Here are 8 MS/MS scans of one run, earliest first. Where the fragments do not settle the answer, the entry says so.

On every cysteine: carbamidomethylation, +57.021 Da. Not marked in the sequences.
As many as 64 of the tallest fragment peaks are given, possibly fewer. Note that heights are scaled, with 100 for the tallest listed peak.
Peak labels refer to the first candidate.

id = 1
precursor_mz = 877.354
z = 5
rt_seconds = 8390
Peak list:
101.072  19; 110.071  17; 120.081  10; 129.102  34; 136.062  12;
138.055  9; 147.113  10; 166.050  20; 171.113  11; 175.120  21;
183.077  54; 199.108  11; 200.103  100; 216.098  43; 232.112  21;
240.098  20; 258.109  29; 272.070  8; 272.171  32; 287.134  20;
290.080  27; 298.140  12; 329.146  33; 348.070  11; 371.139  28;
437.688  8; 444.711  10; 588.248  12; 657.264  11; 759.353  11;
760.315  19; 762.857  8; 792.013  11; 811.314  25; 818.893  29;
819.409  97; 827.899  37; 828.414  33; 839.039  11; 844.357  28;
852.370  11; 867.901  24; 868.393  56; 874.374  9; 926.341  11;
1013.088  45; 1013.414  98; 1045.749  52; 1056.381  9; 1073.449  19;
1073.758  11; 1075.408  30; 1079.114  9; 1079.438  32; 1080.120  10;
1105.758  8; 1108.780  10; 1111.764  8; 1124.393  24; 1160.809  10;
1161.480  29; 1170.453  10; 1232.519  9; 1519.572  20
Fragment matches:
immonium Q: 101.072
immonium H: 110.071
y1-18: 129.102
y1: 147.113
b2-17: 183.077
b2: 200.103
internal EGA-18: 240.098
internal EGA: 258.109
internal SQA: 287.134
b3: 329.146
b5: 588.248
b6-18: 657.264
y7: 811.314
b8: 874.374
y8: 926.341
y27(3+): 1045.749
y19-98(2+): 1075.408
y28(3+): 1079.438
y29(3+): 1111.764
y19(2+): 1124.393
y26(2+): 1519.572
Hits:
* AQECVSQASSPTPPHGYAHQPALMHSES(+79.97)MEEDCSCEGAK picked at isotope +2 (prob. 0.35)
* AQECVSQASSPTPPHGYAHQPALMHS(+79.97)ESMEEDCSCEGAK picked at isotope +2 (prob. 0.25)
* AQECVSQASSPTPPHGY(+79.97)AHQPALMHSESMEEDCSCEGAK picked at isotope +2 (prob. 0.15)
* AQECVSQASS(+79.97)PTPPHGYAHQPALMHSESMEEDCSCEGAK picked at isotope +2 (prob. 0.05)
* none of these (prob. 0.20)

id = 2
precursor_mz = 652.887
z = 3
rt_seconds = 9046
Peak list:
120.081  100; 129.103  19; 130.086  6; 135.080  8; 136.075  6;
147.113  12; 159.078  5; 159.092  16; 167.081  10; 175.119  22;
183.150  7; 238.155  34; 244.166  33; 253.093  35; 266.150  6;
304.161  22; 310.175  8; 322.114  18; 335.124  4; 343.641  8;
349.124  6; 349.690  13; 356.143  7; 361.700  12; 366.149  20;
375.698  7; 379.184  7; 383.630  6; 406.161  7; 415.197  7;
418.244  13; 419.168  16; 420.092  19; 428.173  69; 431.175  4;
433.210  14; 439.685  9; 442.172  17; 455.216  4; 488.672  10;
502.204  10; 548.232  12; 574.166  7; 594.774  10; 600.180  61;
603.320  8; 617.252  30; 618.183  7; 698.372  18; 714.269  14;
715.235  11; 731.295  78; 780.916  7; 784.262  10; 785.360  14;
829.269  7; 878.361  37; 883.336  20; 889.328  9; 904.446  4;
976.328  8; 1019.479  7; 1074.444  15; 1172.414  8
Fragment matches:
immonium F: 120.081
y1: 175.119
b2: 253.093
y2: 304.161
b3-98: 322.114
b6-98(2+): 349.124
y6-98(2+): 366.149
y3-18: 415.197
b4-98: 419.168
b3: 420.092
y3: 433.210
y7-98(2+): 439.685
b8-98(2+): 442.172
y7(2+): 488.672
y4: 548.232
b5-98: 600.180
y5-98: 617.252
y5: 715.235
y6-98: 731.295
b7-98: 784.262
y6: 829.269
y7-98: 878.361
b8-98: 883.336
y7: 976.328
Hits:
* DHS(+79.97)PT(+79.97)PSVFNS(+79.97)DEER (prob. 0.90)
* DHS(+79.97)PTPS(+79.97)VFNS(+79.97)DEER (prob. 0.05)
Molecular formula: C71H108N21O38P3; Theoretical neutral mass: 1955.6377 Da

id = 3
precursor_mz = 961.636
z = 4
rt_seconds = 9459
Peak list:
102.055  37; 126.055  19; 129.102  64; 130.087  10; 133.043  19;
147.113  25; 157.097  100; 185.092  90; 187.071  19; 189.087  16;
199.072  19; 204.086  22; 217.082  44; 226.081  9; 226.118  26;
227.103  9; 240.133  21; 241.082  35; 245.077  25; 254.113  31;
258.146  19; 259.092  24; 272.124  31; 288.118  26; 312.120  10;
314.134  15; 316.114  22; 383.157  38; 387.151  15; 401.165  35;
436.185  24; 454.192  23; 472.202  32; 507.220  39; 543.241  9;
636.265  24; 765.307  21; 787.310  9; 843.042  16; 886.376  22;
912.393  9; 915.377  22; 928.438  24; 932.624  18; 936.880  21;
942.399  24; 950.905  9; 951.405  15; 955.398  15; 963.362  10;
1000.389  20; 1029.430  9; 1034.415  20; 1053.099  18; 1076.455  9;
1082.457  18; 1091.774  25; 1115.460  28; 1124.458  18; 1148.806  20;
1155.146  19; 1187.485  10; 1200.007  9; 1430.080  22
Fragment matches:
immonium E: 102.055
y1-18: 129.102
y1-17: 130.087
immonium C(cam): 133.043
y1: 147.113
a2: 157.097
b2: 185.092
internal AD: 187.071
internal SE-28: 189.087
internal SE-18: 199.072
internal SE: 217.082
internal PQ: 226.118
internal EP: 227.103
internal EE-18: 241.082
internal DE: 245.077
y4(2+): 254.113
y2-18: 258.146
internal EE: 259.092
b3: 272.124
internal SEA: 288.118
internal PSE: 314.134
internal ADE: 316.114
y6(2+): 383.157
internal EAAD: 387.151
b4: 401.165
y3: 436.185
b5-18: 454.192
b5: 472.202
y4: 507.220
b6: 543.241
y5: 636.265
y6: 765.307
b8: 787.310
b9: 886.376
y8-98: 963.362
y9-98: 1034.415
Hits:
* SPSEAADEVCALEEKEPQKNES(+79.97)SNAS(+79.97)EEEACEK picked at isotope +2 (prob. 0.50)
* SPSEAADEVCALEEKEPQKNESS(+79.97)NAS(+79.97)EEEACEK picked at isotope +2 (prob. 0.35)
* none of these (prob. 0.15)

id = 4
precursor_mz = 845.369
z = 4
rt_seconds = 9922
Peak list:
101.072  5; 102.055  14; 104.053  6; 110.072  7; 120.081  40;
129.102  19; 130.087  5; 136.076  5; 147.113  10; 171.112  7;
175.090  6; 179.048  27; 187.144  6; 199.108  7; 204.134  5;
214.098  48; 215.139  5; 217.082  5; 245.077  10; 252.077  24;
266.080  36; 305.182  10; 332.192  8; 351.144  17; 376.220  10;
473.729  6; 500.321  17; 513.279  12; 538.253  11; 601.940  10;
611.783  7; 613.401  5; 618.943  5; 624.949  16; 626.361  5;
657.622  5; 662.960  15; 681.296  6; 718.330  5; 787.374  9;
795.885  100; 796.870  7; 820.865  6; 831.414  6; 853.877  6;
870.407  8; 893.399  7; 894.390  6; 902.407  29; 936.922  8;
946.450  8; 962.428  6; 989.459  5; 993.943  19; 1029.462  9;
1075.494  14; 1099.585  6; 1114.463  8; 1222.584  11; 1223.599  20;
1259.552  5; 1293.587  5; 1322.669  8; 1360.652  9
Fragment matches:
immonium E: 102.055
immonium M: 104.053
immonium H: 110.072
immonium F: 120.081
y1-18: 129.102
y1-17: 130.087
y1: 147.113
a2: 171.112
b2: 199.108
y2: 204.134
y3: 305.182
y4: 376.220
b8(2+): 473.729
y5: 513.279
b9(2+): 538.253
y16(3+): 601.940
b10(2+): 611.783
y6: 626.361
b6: 718.330
b7: 831.414
y15(2+): 853.877
y16-64(2+): 870.407
y16-18(2+): 893.399
y16(2+): 902.407
y17-98(2+): 936.922
b8: 946.450
y9: 989.459
y18-98(2+): 993.943
y19-98(2+): 1029.462
b9: 1075.494
b11: 1293.587
Hits:
* TPFKDEIDEFANS(+79.97)PSEDKEESM(+15.99)EIHATGK picked at isotope +1 (prob. 0.98)
Molecular formula: C140H214N35O58PS; Theoretical neutral mass: 3376.4330 Da

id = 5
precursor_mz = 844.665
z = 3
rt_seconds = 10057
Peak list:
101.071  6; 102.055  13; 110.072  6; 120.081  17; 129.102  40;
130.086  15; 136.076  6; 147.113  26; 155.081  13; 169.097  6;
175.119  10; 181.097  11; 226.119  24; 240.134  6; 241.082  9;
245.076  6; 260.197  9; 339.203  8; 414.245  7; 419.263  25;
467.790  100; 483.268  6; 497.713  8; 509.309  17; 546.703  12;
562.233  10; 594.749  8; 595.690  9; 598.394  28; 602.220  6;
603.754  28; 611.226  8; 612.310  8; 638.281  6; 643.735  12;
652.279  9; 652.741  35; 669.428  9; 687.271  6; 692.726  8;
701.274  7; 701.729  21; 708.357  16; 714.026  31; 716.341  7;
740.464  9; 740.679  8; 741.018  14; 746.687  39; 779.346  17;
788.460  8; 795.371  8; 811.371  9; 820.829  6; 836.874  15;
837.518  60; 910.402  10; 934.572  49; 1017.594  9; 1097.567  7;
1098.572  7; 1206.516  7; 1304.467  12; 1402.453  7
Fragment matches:
immonium Q: 101.071
immonium E: 102.055
y1-18: 129.102
y1-17: 130.086
y1: 147.113
internal PA: 169.097
internal PQ: 226.119
internal PAA: 240.134
internal DE: 245.076
y2: 260.197
internal PQL: 339.203
b3: 414.245
y8(2+): 419.263
y9(2+): 467.790
b4-98: 483.268
y10-98(2+): 509.309
b9-98(2+): 595.690
y5: 598.394
b5-98: 612.310
y6: 669.428
y7: 740.464
y8: 837.518
y9: 934.572
y10-18: 1097.567
y10-18 M+1: 1098.572
Hits:
* KRES(+79.97)ES(+79.97)ES(+79.97)DET(+79.97)PPAAPQLIK (prob. 0.85)
* none of these (prob. 0.15)
Molecular formula: C93H158N26O48P4; Theoretical neutral mass: 2530.9672 Da

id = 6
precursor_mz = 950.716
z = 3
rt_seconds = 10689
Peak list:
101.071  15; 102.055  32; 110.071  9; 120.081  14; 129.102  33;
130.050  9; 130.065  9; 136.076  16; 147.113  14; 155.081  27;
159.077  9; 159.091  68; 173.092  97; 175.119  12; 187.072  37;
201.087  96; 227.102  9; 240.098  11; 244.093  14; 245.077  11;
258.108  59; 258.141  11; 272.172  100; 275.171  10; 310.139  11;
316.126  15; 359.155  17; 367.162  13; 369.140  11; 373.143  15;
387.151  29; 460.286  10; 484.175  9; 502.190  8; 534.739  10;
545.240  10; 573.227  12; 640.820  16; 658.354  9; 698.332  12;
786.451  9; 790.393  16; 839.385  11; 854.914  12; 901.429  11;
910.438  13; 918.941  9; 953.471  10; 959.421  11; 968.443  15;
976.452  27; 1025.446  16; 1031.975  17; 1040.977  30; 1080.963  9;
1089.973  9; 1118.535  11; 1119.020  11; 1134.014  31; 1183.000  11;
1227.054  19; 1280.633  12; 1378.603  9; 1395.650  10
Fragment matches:
immonium Q: 101.071
immonium E: 102.055
immonium F: 120.081
y1-18: 129.102
immonium Y: 136.076
y1: 147.113
internal EG-28: 159.077
immonium W: 159.091
a2: 173.092
internal EG: 187.072
b2: 201.087
b3-18: 240.098
internal DQ: 244.093
internal ED: 245.077
b3: 258.108
y2: 275.171
internal EW: 316.126
a4: 359.155
b4-18: 369.140
b4: 387.151
y4: 460.286
internal EGEW: 502.190
y9-98(2+): 534.739
b5: 573.227
y6-98: 658.354
y7-98: 786.451
y14-98(2+): 839.385
y17-98(2+): 1025.446
y18-98(2+): 1089.973
y19-98(2+): 1183.000
y11-98: 1378.603
Hits:
* AEGEWEDQEALDYFS(+79.97)DKES(+79.97)GKQK picked at isotope +1 (prob. 0.90)
* AEGEWEDQEALDY(+79.97)FSDKES(+79.97)GKQK picked at isotope +1 (prob. 0.10)
Molecular formula: C116H171N29O51P2; Theoretical neutral mass: 2848.1154 Da

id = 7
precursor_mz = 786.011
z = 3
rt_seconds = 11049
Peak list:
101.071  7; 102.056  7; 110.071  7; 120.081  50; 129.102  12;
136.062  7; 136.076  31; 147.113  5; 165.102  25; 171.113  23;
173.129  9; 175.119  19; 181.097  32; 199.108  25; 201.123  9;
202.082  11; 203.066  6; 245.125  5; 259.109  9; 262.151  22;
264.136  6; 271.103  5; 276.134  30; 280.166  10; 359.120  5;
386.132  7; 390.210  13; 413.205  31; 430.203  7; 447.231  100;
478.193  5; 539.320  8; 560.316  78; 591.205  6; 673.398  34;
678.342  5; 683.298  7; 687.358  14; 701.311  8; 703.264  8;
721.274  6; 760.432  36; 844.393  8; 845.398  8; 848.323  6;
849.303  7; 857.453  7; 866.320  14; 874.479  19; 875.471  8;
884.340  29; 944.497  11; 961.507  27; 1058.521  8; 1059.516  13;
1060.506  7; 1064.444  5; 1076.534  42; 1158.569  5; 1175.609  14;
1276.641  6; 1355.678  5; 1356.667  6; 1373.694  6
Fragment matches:
immonium Q: 101.071
immonium F: 120.081
immonium Y: 136.076
internal LG: 171.113
internal TV-28: 173.129
y1: 175.119
internal PT-18: 181.097
internal PT: 199.108
internal TV: 201.123
internal SN: 202.082
internal SD: 203.066
y2-17: 245.125
b2-17: 259.109
y2: 262.151
b2: 276.134
y3: 390.210
internal PTVD: 413.205
y4-17: 430.203
y4: 447.231
b4: 478.193
y5: 560.316
y6: 673.398
y13(2+): 687.358
b7-98: 721.274
y7: 760.432
y8-17: 857.453
y8: 874.479
b8-98: 884.340
y9: 961.507
y10-18: 1058.521
y10-17: 1059.516
y10: 1076.534
y11-17: 1158.569
y11: 1175.609
y12: 1276.641
y13-17: 1356.667
y13: 1373.694
Hits:
* FQSDSS(+79.97)SYPTVDSNSLLGQSR picked at isotope +1 (prob. 0.35)
* FQSDS(+79.97)SSYPTVDSNSLLGQSR picked at isotope +1 (prob. 0.35)
* FQSDSSS(+79.97)YPTVDSNSLLGQSR picked at isotope +1 (prob. 0.25)

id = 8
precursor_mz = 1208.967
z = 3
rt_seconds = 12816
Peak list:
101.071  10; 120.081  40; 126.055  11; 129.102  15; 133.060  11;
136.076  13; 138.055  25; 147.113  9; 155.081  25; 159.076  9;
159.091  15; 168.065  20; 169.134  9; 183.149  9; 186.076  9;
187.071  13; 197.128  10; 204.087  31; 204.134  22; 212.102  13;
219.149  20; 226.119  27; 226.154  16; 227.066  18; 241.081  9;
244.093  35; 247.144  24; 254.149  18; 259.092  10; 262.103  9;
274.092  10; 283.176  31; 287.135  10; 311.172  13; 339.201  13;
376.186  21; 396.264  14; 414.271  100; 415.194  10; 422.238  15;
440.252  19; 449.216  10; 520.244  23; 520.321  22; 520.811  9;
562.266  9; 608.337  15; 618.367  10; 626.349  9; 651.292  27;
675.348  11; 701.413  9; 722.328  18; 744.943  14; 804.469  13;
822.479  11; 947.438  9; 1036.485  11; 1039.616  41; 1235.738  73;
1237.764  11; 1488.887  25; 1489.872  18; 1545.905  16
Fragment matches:
immonium Q: 101.071
y1-18: 129.102
y1: 147.113
b2-18: 155.081
y2: 204.134
internal GPG: 212.102
internal GPA: 226.119
internal PGV: 254.149
internal QSA: 287.135
internal GPGV: 311.172
internal PQL: 339.201
y4-18: 396.264
y4: 414.271
internal QSAQ: 415.194
internal PVPQ: 422.238
internal PQLT: 440.252
y10(2+): 520.321
y12(2+): 618.367
internal PQLTSV: 626.349
y7: 701.413
y15(2+): 744.943
y10: 1039.616
y12: 1235.738
y15: 1488.887
y16: 1545.905
Hits:
* ATSGPAAMAS(+79.97)QVLTQSAQLALGPGVPVPQLTSVPLGK picked at isotope +2 (prob. 0.20)
* ATSGPAAMASQVLTQS(+79.97)AQLALGPGVPVPQLTSVPLGK picked at isotope +2 (prob. 0.10)
* ATSGPAAMASQVLT(+79.97)QSAQLALGPGVPVPQLTSVPLGK picked at isotope +2 (prob. 0.10)
* ATS(+79.97)GPAAMASQVLTQSAQLALGPGVPVPQLTSVPLGK picked at isotope +2 (prob. 0.05)
* none of these (prob. 0.55)

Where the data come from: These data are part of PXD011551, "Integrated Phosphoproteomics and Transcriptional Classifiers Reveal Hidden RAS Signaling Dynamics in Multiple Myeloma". The sample comes from Homo sapiens. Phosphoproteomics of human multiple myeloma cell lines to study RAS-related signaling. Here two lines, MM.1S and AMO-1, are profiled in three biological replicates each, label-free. Experimental condition: health: multiple myeloma; strain: AMO-1; extract: phosphopeptide enrichment (Fe3+-IMAC). Cleavage enzyme: trypsin. The fragmentation method was HCD, and the measurements were made on Q Exactive Plus.